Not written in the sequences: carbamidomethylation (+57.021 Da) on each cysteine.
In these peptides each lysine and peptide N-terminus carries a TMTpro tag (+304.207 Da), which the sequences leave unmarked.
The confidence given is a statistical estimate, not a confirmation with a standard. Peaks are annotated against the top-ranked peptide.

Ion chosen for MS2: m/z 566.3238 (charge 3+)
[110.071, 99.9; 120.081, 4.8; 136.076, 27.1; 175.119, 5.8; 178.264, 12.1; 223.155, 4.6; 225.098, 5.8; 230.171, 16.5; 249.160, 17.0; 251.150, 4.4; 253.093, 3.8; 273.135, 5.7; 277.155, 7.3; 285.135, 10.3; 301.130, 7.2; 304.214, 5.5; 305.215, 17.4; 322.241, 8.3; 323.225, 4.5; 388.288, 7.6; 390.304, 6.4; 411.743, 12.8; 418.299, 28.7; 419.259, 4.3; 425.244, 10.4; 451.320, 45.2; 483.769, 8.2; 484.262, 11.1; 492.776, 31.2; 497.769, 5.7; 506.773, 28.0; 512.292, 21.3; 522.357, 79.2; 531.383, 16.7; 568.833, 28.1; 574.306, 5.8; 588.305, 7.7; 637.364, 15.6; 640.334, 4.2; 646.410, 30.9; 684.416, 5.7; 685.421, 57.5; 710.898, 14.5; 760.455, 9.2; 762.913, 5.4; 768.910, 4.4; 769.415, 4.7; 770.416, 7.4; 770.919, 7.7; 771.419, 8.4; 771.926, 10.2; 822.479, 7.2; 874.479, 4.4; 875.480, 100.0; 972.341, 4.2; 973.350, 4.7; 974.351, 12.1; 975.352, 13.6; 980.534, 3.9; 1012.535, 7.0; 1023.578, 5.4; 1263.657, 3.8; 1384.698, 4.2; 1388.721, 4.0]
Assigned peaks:
451.320: y1
522.357: y2
685.421: y3
822.479: y4
411.743: y4^2
640.334: y8^2
418.299: b1
531.383: b2
646.410: b3
760.455: b4
875.480: b5
1012.535: b6
506.773: b6^2
588.305: b7^2
497.769: b6-H2O^2
390.304: a1
225.098: int DH-CO
253.093: int DH
273.135: int HY-CO
301.130: int HY
110.071: Imm-H
136.076: Imm-Y
305.215: intact tag
Leading candidate: LIDNDHYAK
Reliability: 99%
Alternative assignments: none close
Formula: C64[13C]14H123N15[15N]4O22
Calculated mass: 1695.9441 Da
Error: +3.2 ppm
Intensity explained: 62%
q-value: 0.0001
Protein: Spectrin alpha chain, erythrocytic 1 (Spta1, P08032)
Location: 1458-1466
Taxon: Mus musculus

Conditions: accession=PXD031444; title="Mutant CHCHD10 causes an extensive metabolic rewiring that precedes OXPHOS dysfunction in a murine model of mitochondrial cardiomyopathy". In terms of species, the sample is from Mus musculus. Sample conditions: material: heart. For digestion, trypsin was used. How were the spectra acquired? On Orbitrap Fusion Lumos, using HCD.